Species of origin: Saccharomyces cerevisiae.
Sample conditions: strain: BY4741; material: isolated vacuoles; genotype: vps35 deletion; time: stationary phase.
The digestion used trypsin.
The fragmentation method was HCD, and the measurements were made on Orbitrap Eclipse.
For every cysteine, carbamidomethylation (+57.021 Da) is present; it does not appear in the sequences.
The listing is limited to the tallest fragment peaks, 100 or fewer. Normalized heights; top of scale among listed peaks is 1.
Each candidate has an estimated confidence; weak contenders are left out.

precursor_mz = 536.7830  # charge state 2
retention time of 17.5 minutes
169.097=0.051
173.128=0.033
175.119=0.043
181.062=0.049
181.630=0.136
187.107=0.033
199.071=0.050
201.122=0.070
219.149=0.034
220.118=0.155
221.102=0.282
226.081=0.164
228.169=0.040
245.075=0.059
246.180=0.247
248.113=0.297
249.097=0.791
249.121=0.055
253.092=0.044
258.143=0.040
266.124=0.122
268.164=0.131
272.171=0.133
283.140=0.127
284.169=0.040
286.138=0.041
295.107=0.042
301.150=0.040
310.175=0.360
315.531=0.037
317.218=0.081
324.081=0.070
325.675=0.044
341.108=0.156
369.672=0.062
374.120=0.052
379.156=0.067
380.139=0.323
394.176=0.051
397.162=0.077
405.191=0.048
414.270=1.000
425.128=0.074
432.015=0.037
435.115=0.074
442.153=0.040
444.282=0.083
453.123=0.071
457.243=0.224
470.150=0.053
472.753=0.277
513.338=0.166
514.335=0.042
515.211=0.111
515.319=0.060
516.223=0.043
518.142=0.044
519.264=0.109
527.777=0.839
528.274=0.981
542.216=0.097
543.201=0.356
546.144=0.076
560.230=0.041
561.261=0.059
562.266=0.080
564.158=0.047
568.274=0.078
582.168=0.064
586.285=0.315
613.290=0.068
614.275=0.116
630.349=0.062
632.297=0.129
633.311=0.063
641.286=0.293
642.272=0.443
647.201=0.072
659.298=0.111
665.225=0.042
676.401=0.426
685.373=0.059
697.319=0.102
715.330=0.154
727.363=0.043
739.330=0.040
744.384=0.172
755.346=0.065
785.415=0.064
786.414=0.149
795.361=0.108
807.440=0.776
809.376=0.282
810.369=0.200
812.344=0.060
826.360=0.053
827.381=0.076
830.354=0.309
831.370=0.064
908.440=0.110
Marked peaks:
246.180,y2 +VK
317.218,y3 +A
414.270,y4 +P
513.338,y5 +V
676.401,y6 +Y
807.440,y7 +M
472.753,y8(2+) +H
266.124,b2 +QH
397.162,b3 +M
560.230,b4 +Y
659.298,b5 +V
827.381,b7 +PA
228.169,y2-H2O
248.113,b2-H2O
249.097,b2-NH3
379.156,b3-H2O
380.139,b3-NH3
542.216,b4-H2O
543.201,b4-NH3
641.286,b5-H2O
642.272,b5-NH3
369.672,b6-H2O(2+)
809.376,b7-H2O
405.191,b7-H2O(2+)
908.440,b8-H2O
527.777,parent-H2O(2+)
528.274,parent-NH3(2+)
169.097,int. PA
268.164,int. VPA
394.176,int. MYV
Hits:
1. QHMYVPAVK: 99%
Modified residues: none
Molecular formula: C49H77N13O12S
Calculated mass: 1071.5535 Da
Mass error: -1.9 ppm
Bonds covered: 7 of 8
Source protein: Cell membrane protein YLR413W (YLR413W, Q06689)
Species: Saccharomyces cerevisiae
Probably co-isolated: ENDEEFYK/2 at m/z 537.22, with y2 310.175, y3 457.243, y4 586.285, y5 715.330, y6 830.354